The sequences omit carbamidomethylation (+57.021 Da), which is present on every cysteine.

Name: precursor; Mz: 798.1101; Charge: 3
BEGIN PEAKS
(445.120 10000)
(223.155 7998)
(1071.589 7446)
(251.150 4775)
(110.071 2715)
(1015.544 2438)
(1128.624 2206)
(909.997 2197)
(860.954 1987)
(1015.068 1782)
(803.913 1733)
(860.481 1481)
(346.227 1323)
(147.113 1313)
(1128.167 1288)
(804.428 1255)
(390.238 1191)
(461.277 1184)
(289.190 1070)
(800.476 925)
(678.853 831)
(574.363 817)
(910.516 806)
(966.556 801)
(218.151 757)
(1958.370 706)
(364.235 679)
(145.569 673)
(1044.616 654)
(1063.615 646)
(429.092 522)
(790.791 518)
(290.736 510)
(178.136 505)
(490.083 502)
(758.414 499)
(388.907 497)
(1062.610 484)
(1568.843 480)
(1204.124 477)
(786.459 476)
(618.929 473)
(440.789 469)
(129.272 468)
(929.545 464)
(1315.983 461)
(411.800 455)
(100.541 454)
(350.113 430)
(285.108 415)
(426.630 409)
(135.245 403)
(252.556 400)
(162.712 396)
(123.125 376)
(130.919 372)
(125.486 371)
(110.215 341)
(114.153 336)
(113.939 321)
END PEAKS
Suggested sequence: HIISINDLSRDDLNLVLATAAK (prob. 90%)
Modifications: none | Chemical formula: C104H178N30O34 | Error: -1.5 ppm | Matched intensity: 51% | Cleavages seen: 10 of 21 | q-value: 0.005 | Protein's organism: Escherichia coli
Peak annotations:
- imm(H), 110.07
- y1, 147.11
- y2, 218.15
- a2, 223.16
- b2, 251.15
- y3, 289.19
- b3-H2O, 346.23
- b3, 364.24
- y4, 390.24
- y5, 461.28
- y6, 574.36
- y15++, 800.48
- b14++, 803.91
- b16++, 910.00
- b17++, 966.56
- y19++, 1015.07
- y20-H2O++, 1062.61
- y20++, 1071.59

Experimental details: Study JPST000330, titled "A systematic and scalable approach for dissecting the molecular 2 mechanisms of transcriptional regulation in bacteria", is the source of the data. The sample originates from Escherichia coli. Protein digestion was performed with trypsin. Data were collected with HCD fragmentation on LTQ Orbitrap Elite.